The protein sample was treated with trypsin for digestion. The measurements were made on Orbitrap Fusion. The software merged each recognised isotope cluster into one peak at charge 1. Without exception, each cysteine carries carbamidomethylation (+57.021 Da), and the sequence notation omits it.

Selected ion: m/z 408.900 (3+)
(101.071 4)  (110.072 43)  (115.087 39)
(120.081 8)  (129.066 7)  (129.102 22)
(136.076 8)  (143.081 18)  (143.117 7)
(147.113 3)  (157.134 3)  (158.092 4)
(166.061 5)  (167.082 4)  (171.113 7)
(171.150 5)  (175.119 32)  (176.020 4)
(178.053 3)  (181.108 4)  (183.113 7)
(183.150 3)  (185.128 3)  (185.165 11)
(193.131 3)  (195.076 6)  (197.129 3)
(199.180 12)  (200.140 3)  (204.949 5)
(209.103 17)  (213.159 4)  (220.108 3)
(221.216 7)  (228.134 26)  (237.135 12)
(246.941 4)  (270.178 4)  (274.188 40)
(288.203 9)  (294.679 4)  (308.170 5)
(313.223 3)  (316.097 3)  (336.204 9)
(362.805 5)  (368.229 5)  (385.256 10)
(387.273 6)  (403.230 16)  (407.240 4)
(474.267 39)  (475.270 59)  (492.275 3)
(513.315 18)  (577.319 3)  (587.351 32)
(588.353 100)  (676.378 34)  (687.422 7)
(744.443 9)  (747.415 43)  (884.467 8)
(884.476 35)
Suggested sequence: AAVVHAYGAPLR
Match probability: 99%
Elemental formula: C56H89N17O14; Calculated monoisotopic mass: 1223.6775 Da; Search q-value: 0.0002
Fragment assignments: 110.072 -> imm. H; 115.087 -> a2; 136.076 -> imm. Y; 143.081 -> b2; 158.092 -> y1-NH3; 175.119 -> y1; 193.131 -> y3++; 288.203 -> y2; 308.170 -> internal VHA; 336.204 -> internal VVH; 368.229 -> y3-NH3; 385.256 -> y3; 407.240 -> internal AVVH; 492.275 -> y9++; 513.315 -> y5; 676.378 -> y6; 747.415 -> y7; 884.476 -> y8